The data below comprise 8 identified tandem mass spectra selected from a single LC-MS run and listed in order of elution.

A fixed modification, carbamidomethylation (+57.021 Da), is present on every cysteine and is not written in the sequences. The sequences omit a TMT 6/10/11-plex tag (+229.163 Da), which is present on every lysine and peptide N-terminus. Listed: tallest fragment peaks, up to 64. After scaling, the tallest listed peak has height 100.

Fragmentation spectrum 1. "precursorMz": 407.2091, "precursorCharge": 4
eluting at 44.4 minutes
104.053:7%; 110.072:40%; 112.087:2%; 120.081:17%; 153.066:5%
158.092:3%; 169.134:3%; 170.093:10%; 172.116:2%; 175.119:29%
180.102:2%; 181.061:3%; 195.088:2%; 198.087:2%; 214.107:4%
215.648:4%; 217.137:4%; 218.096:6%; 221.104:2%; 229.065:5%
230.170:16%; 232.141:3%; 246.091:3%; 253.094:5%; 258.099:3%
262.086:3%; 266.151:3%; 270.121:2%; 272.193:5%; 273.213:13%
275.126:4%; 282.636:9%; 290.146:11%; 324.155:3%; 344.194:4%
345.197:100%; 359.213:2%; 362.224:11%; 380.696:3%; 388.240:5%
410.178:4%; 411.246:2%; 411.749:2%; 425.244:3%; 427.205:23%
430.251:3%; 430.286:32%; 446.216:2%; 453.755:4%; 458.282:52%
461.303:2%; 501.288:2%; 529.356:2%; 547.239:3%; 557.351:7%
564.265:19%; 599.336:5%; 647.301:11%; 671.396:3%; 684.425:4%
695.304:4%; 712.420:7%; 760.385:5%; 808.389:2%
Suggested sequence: DIVNM[Oxidation]LMHHDR (99%)
Peak annotations:
104.053:7% = Imm-M; 110.072:40% = Imm-H; 112.087:2% = Imm-R-NH3; 120.081:17% = ?; 153.066:5% = ?
158.092:3% = y1-NH3; 169.134:3% = ?; 170.093:10% = ?; 172.116:2% = ?; 175.119:29% = y1
180.102:2% = ?; 181.061:3% = ?; 195.088:2% = ?; 198.087:2% = ?; 214.107:4% = y3²⁺
215.648:4% = ?; 217.137:4% = ?; 218.096:6% = ?; 221.104:2% = ?; 229.065:5% = ?
230.170:16% = tag ion; 232.141:3% = ?; 246.091:3% = ?; 253.094:5% = int. HD; 258.099:3% = ?
262.086:3% = int. NM[Oxidation]; 266.151:3% = ?; 270.121:2% = ?; 272.193:5% = ?; 273.213:13% = ?
275.126:4% = int. HH; 282.636:9% = y4²⁺; 290.146:11% = y2; 324.155:3% = ?; 344.194:4% = ?
345.197:100% = b1; 359.213:2% = ?; 362.224:11% = ?; 380.696:3% = ?; 388.240:5% = ?
410.178:4% = y3-NH3; 411.246:2% = ?; 411.749:2% = ?; 425.244:3% = ?; 427.205:23% = y3
430.251:3% = ?; 430.286:32% = a2; 446.216:2% = ?; 453.755:4% = ?; 458.282:52% = b2
461.303:2% = ?; 501.288:2% = ?; 529.356:2% = a3; 547.239:3% = y4-NH3; 557.351:7% = b3
564.265:19% = y4; 599.336:5% = ?; 647.301:11% = ?; 671.396:3% = b4; 684.425:4% = ?
695.304:4% = y5; 712.420:7% = ?; 760.385:5% = ?; 808.389:2% = y6

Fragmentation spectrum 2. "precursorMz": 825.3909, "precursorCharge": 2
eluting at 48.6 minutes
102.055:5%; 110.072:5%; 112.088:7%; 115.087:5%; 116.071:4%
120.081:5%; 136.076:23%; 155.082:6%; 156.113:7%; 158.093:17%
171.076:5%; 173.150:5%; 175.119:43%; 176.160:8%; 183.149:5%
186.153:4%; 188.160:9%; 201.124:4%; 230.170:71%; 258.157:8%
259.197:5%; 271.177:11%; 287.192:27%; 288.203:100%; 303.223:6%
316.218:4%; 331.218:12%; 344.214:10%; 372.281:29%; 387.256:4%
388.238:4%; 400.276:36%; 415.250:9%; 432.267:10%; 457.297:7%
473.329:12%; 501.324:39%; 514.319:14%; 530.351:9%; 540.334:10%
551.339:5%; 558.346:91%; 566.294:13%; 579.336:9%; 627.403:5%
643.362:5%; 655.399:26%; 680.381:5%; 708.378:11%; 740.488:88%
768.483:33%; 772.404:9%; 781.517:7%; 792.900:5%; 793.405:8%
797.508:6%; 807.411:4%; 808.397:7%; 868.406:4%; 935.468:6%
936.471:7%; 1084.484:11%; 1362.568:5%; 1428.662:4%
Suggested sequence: TTFECTDYDLR (99%)
Peak annotations:
102.055:5% = Imm-E; 110.072:5% = ?; 112.088:7% = Imm-R-NH3; 115.087:5% = ?; 116.071:4% = ?
120.081:5% = Imm-F; 136.076:23% = Imm-Y; 155.082:6% = ?; 156.113:7% = ?; 158.093:17% = y1-NH3
171.076:5% = ?; 173.150:5% = ?; 175.119:43% = y1; 176.160:8% = ?; 183.149:5% = ?
186.153:4% = ?; 188.160:9% = ?; 201.124:4% = ?; 230.170:71% = tag ion; 258.157:8% = ?
259.197:5% = ?; 271.177:11% = y2-NH3; 287.192:27% = ?; 288.203:100% = y2; 303.223:6% = a1
316.218:4% = ?; 331.218:12% = b1; 344.214:10% = ?; 372.281:29% = ?; 387.256:4% = ?
388.238:4% = ?; 400.276:36% = ?; 415.250:9% = ?; 432.267:10% = b2; 457.297:7% = ?
473.329:12% = ?; 501.324:39% = ?; 514.319:14% = ?; 530.351:9% = ?; 540.334:10% = ?
551.339:5% = a3; 558.346:91% = ?; 566.294:13% = y4; 579.336:9% = b3; 627.403:5% = ?
643.362:5% = ?; 655.399:26% = ?; 680.381:5% = a4; 708.378:11% = b4; 740.488:88% = ?
768.483:33% = ?; 772.404:9% = ?; 781.517:7% = ?; 792.900:5% = ?; 793.405:8% = ?
797.508:6% = ?; 807.411:4% = ?; 808.397:7% = ?; 868.406:4% = b5; 935.468:6% = ?
936.471:7% = ?; 1084.484:11% = b7; 1362.568:5% = b9; 1428.662:4% = ?

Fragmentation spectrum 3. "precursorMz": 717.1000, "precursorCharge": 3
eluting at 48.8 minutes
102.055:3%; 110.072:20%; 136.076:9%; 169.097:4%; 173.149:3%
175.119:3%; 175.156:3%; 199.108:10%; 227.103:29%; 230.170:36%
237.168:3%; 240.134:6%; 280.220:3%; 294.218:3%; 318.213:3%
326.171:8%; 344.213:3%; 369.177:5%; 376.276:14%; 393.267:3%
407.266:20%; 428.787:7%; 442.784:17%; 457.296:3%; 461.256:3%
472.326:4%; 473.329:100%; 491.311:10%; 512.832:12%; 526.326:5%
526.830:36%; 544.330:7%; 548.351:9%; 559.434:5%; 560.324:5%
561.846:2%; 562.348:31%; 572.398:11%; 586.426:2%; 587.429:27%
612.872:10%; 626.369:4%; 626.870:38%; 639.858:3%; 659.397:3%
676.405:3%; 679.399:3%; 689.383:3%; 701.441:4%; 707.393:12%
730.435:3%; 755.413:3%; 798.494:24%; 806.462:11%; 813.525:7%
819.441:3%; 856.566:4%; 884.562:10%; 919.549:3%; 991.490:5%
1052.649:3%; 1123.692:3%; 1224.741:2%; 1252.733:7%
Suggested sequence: KPEAPAAEVPEVPK (99%)
Peak annotations:
102.055:3% = Imm-E; 110.072:20% = ?; 136.076:9% = ?; 169.097:4% = int. AP; 173.149:3% = ?
175.119:3% = ?; 175.156:3% = ?; 199.108:10% = int. PE-CO; 227.103:29% = int. PE; 230.170:36% = tag ion
237.168:3% = y2²⁺; 240.134:6% = int. APA; 280.220:3% = ?; 294.218:3% = b1²⁺; 318.213:3% = ?
326.171:8% = int. EVP; 344.213:3% = ?; 369.177:5% = int. EAPA; 376.276:14% = y1; 393.267:3% = ?
407.266:20% = b3²⁺; 428.787:7% = ?; 442.784:17% = b4²⁺; 457.296:3% = ?; 461.256:3% = ?
472.326:4% = ?; 473.329:100% = y2; 491.311:10% = b5²⁺; 512.832:12% = ?; 526.326:5% = ?
526.830:36% = b6²⁺; 544.330:7% = ?; 548.351:9% = ?; 559.434:5% = a1; 560.324:5% = ?
561.846:2% = ?; 562.348:31% = b7²⁺; 572.398:11% = y3; 586.426:2% = ?; 587.429:27% = b1
612.872:10% = ?; 626.369:4% = ?; 626.870:38% = b8²⁺; 639.858:3% = ?; 659.397:3% = ?
676.405:3% = b9²⁺; 679.399:3% = ?; 689.383:3% = ?; 701.441:4% = y4; 707.393:12% = ?
730.435:3% = ?; 755.413:3% = ?; 798.494:24% = y5; 806.462:11% = ?; 813.525:7% = b3
819.441:3% = ?; 856.566:4% = a4; 884.562:10% = b4; 919.549:3% = ?; 991.490:5% = ?
1052.649:3% = b6; 1123.692:3% = b7; 1224.741:2% = a8; 1252.733:7% = b8

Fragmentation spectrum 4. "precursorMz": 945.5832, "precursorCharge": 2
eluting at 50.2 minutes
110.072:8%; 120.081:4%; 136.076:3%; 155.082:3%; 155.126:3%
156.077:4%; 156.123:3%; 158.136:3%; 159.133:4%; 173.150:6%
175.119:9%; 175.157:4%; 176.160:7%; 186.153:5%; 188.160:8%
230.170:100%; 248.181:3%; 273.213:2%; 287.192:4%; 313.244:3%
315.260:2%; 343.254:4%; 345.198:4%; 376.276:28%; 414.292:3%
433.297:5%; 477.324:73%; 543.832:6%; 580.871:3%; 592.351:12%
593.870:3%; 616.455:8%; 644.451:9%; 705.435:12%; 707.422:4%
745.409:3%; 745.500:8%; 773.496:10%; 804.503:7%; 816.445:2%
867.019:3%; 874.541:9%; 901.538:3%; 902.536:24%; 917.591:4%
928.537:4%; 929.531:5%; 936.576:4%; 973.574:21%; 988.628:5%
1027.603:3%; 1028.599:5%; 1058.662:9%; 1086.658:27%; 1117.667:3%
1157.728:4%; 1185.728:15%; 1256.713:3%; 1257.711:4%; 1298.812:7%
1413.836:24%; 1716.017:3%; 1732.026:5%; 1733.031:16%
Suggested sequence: GKEEALVLDTK (99%)
Peak annotations:
110.072:8% = ?; 120.081:4% = ?; 136.076:3% = ?; 155.082:3% = ?; 155.126:3% = ?
156.077:4% = ?; 156.123:3% = ?; 158.136:3% = ?; 159.133:4% = ?; 173.150:6% = ?
175.119:9% = ?; 175.157:4% = ?; 176.160:7% = ?; 186.153:5% = ?; 188.160:8% = ?
230.170:100% = tag ion; 248.181:3% = ?; 273.213:2% = ?; 287.192:4% = b1; 313.244:3% = ?
315.260:2% = ?; 343.254:4% = ?; 345.198:4% = ?; 376.276:28% = y1; 414.292:3% = ?
433.297:5% = ?; 477.324:73% = y2; 543.832:6% = b6²⁺; 580.871:3% = ?; 592.351:12% = y3
593.870:3% = ?; 616.455:8% = a2; 644.451:9% = b2; 705.435:12% = y4; 707.422:4% = b9²⁺
745.409:3% = ?; 745.500:8% = a3; 773.496:10% = b3; 804.503:7% = y5; 816.445:2% = ?
867.019:3% = ?; 874.541:9% = a4; 901.538:3% = ?; 902.536:24% = b4; 917.591:4% = y6
928.537:4% = ?; 929.531:5% = ?; 936.576:4% = prec-H2O²⁺; 973.574:21% = b5; 988.628:5% = y7
1027.603:3% = ?; 1028.599:5% = ?; 1058.662:9% = a6; 1086.658:27% = b6; 1117.667:3% = y8
1157.728:4% = a7; 1185.728:15% = b7; 1256.713:3% = ?; 1257.711:4% = ?; 1298.812:7% = b8
1413.836:24% = b9; 1716.017:3% = ?; 1732.026:5% = ?; 1733.031:16% = ?

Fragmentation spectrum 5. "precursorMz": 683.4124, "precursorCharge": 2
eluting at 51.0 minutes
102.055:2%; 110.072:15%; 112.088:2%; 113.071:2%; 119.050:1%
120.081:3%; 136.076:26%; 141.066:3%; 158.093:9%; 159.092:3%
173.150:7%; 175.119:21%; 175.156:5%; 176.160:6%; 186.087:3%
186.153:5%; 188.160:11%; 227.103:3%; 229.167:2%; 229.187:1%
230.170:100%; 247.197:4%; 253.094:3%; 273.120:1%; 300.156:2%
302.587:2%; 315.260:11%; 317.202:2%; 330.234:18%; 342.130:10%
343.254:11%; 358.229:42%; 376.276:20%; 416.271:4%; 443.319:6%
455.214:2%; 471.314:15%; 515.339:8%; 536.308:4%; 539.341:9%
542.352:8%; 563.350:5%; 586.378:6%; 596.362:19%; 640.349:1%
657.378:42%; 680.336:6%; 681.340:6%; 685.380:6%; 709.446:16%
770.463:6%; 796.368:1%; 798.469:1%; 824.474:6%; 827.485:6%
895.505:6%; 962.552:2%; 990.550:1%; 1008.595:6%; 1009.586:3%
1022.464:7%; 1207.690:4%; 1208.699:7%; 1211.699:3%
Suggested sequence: QLADIGYK (99%)
Peak annotations:
102.055:2% = ?; 110.072:15% = ?; 112.088:2% = ?; 113.071:2% = ?; 119.050:1% = ?
120.081:3% = ?; 136.076:26% = Imm-Y; 141.066:3% = ?; 158.093:9% = ?; 159.092:3% = ?
173.150:7% = ?; 175.119:21% = ?; 175.156:5% = ?; 176.160:6% = ?; 186.087:3% = ?
186.153:5% = ?; 188.160:11% = ?; 227.103:3% = ?; 229.167:2% = ?; 229.187:1% = ?
230.170:100% = tag ion; 247.197:4% = ?; 253.094:3% = ?; 273.120:1% = ?; 300.156:2% = int. LAD
302.587:2% = ?; 315.260:11% = ?; 317.202:2% = ?; 330.234:18% = a1; 342.130:10% = ?
343.254:11% = ?; 358.229:42% = b1; 376.276:20% = y1; 416.271:4% = ?; 443.319:6% = a2
455.214:2% = ?; 471.314:15% = b2; 515.339:8% = ?; 536.308:4% = ?; 539.341:9% = y2
542.352:8% = b3; 563.350:5% = ?; 586.378:6% = ?; 596.362:19% = y3; 640.349:1% = b4-NH3
657.378:42% = b4; 680.336:6% = ?; 681.340:6% = ?; 685.380:6% = ?; 709.446:16% = y4
770.463:6% = b5; 796.368:1% = ?; 798.469:1% = ?; 824.474:6% = y5; 827.485:6% = b6
895.505:6% = y6; 962.552:2% = a7; 990.550:1% = b7; 1008.595:6% = y7; 1009.586:3% = ?
1022.464:7% = ?; 1207.690:4% = ?; 1208.699:7% = ?; 1211.699:3% = ?

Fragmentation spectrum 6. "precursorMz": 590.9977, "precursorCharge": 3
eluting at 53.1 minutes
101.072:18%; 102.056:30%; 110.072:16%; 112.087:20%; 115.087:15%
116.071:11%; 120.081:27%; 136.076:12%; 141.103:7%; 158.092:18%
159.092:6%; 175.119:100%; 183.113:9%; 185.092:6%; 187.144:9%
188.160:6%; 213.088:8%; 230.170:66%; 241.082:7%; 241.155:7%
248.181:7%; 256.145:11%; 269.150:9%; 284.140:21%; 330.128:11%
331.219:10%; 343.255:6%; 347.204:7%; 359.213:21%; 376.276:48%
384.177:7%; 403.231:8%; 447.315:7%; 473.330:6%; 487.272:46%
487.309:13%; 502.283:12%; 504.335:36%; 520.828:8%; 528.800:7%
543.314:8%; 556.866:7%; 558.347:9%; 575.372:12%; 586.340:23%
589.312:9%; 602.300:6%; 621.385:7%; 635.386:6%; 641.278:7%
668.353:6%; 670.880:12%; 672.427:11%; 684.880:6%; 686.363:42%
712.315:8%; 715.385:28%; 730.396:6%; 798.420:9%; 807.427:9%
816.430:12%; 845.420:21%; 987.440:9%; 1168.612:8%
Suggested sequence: EQVETLRPWIDR (99%)
Peak annotations:
101.072:18% = Imm-Q; 102.056:30% = Imm-E; 110.072:16% = ?; 112.087:20% = Imm-R-NH3; 115.087:15% = ?
116.071:11% = ?; 120.081:27% = ?; 136.076:12% = ?; 141.103:7% = ?; 158.092:18% = y1-NH3
159.092:6% = Imm-W; 175.119:100% = y1; 183.113:9% = ?; 185.092:6% = ?; 187.144:9% = ?
188.160:6% = ?; 213.088:8% = ?; 230.170:66% = tag ion; 241.082:7% = ?; 241.155:7% = ?
248.181:7% = ?; 256.145:11% = ?; 269.150:9% = ?; 284.140:21% = ?; 330.128:11% = ?
331.219:10% = a1; 343.255:6% = ?; 347.204:7% = ?; 359.213:21% = b1; 376.276:48% = ?
384.177:7% = ?; 403.231:8% = y3; 447.315:7% = ?; 473.330:6% = ?; 487.272:46% = b2
487.309:13% = ?; 502.283:12% = ?; 504.335:36% = ?; 520.828:8% = ?; 528.800:7% = y8²⁺
543.314:8% = b7²⁺; 556.866:7% = ?; 558.347:9% = a3; 575.372:12% = ?; 586.340:23% = b3
589.312:9% = y4; 602.300:6% = ?; 621.385:7% = ?; 635.386:6% = ?; 641.278:7% = ?
668.353:6% = y5-H2O; 670.880:12% = ?; 672.427:11% = ?; 684.880:6% = b9²⁺; 686.363:42% = y5
712.315:8% = ?; 715.385:28% = b4; 730.396:6% = ?; 798.420:9% = b5-H2O; 807.427:9% = ?
816.430:12% = b5; 845.420:21% = ?; 987.440:9% = ?; 1168.612:8% = y9-NH3

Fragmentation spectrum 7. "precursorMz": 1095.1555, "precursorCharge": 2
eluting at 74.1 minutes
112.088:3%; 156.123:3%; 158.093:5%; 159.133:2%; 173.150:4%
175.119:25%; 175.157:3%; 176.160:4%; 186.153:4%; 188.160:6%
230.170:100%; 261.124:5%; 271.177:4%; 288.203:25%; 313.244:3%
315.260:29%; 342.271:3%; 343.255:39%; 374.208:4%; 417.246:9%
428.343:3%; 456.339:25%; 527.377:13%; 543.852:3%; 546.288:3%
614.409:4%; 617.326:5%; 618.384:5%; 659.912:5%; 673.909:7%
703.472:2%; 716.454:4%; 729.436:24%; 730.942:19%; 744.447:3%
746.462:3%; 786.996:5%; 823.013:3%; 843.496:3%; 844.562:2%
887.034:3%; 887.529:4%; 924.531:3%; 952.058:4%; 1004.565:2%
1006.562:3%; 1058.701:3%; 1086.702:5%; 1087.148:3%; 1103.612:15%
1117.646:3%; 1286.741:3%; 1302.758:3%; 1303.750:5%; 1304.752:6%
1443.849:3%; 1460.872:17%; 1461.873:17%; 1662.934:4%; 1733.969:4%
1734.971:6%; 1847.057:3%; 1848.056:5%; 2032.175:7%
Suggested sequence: ILASDKPYILAEELR (99%)
Peak annotations:
112.088:3% = Imm-R-NH3; 156.123:3% = ?; 158.093:5% = y1-NH3; 159.133:2% = ?; 173.150:4% = ?
175.119:25% = y1; 175.157:3% = ?; 176.160:4% = ?; 186.153:4% = ?; 188.160:6% = ?
230.170:100% = tag ion; 261.124:5% = int. PY; 271.177:4% = y2-NH3; 288.203:25% = y2; 313.244:3% = ?
315.260:29% = a1; 342.271:3% = ?; 343.255:39% = b1; 374.208:4% = int. PYI; 417.246:9% = y3
428.343:3% = a2; 456.339:25% = b2; 527.377:13% = b3; 543.852:3% = ?; 546.288:3% = y4
614.409:4% = b4; 617.326:5% = y5; 618.384:5% = int. KPY; 659.912:5% = ?; 673.909:7% = b8²⁺
703.472:2% = ?; 716.454:4% = ?; 729.436:24% = b5; 730.942:19% = y10²⁺; 744.447:3% = ?
746.462:3% = ?; 786.996:5% = b10²⁺; 823.013:3% = ?; 843.496:3% = y7; 844.562:2% = ?
887.034:3% = b12²⁺; 887.529:4% = b12²⁺+i; 924.531:3% = ?; 952.058:4% = ?; 1004.565:2% = ?
1006.562:3% = y8; 1058.701:3% = a6; 1086.702:5% = b6; 1087.148:3% = ?; 1103.612:15% = y9
1117.646:3% = ?; 1286.741:3% = ?; 1302.758:3% = ?; 1303.750:5% = ?; 1304.752:6% = ?
1443.849:3% = y10-NH3; 1460.872:17% = y10; 1461.873:17% = y10+i; 1662.934:4% = y12; 1733.969:4% = y13
1734.971:6% = y13+i; 1847.057:3% = y14; 1848.056:5% = y14+i; 2032.175:7% = ?

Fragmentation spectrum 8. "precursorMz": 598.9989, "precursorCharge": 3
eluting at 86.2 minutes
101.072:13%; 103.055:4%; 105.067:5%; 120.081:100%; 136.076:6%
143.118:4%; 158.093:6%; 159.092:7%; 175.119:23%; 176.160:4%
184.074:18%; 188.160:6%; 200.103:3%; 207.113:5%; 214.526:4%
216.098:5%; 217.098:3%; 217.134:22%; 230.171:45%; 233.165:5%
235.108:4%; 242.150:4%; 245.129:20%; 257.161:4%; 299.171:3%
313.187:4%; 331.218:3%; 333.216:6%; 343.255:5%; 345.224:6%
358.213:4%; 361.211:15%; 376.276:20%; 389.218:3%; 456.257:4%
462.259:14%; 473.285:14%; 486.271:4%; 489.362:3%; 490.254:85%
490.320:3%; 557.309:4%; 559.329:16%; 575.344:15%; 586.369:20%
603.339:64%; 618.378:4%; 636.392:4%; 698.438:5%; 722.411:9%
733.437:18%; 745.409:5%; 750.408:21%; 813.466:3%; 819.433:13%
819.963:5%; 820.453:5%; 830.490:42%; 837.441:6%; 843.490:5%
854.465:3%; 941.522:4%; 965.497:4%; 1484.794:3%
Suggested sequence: MELFSQPFIQAVR (99%)
Peak annotations:
101.072:13% = Imm-Q; 103.055:4% = ?; 105.067:5% = ?; 120.081:100% = Imm-F; 136.076:6% = ?
143.118:4% = ?; 158.093:6% = y1-NH3; 159.092:7% = ?; 175.119:23% = y1; 176.160:4% = ?
184.074:18% = ?; 188.160:6% = ?; 200.103:3% = int. QA; 207.113:5% = int. FS-CO; 214.526:4% = ?
216.098:5% = int. SQ; 217.098:3% = int. FS-H2O; 217.134:22% = int. PF-CO; 230.171:45% = tag ion; 233.165:5% = ?
235.108:4% = int. FS; 242.150:4% = int. IQ; 245.129:20% = int. PF; 257.161:4% = y2-NH3; 299.171:3% = int. QAV
313.187:4% = int. IQA; 331.218:3% = ?; 333.216:6% = a1; 343.255:5% = ?; 345.224:6% = y3
358.213:4% = int. PFI; 361.211:15% = b1; 376.276:20% = ?; 389.218:3% = int. FIQ; 456.257:4% = y4-NH3
462.259:14% = a2; 473.285:14% = y4; 486.271:4% = int. QPFI; 489.362:3% = ?; 490.254:85% = b2
490.320:3% = ?; 557.309:4% = int. PFIQA; 559.329:16% = ?; 575.344:15% = a3; 586.369:20% = y5
603.339:64% = b3; 618.378:4% = ?; 636.392:4% = ?; 698.438:5% = ?; 722.411:9% = a4
733.437:18% = y6; 745.409:5% = ?; 750.408:21% = b4; 813.466:3% = y7-NH3; 819.433:13% = b5-H2O
819.963:5% = ?; 820.453:5% = ?; 830.490:42% = y7; 837.441:6% = b5; 843.490:5% = ?
854.465:3% = ?; 941.522:4% = y8-NH3; 965.497:4% = b6; 1484.794:3% = ?

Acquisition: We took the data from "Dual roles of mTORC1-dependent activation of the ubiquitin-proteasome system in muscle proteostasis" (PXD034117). The sample was taken from Mus musculus. Sample conditions: material: skeletal muscle. Protease: trypsin. Measured on Q Exactive HF.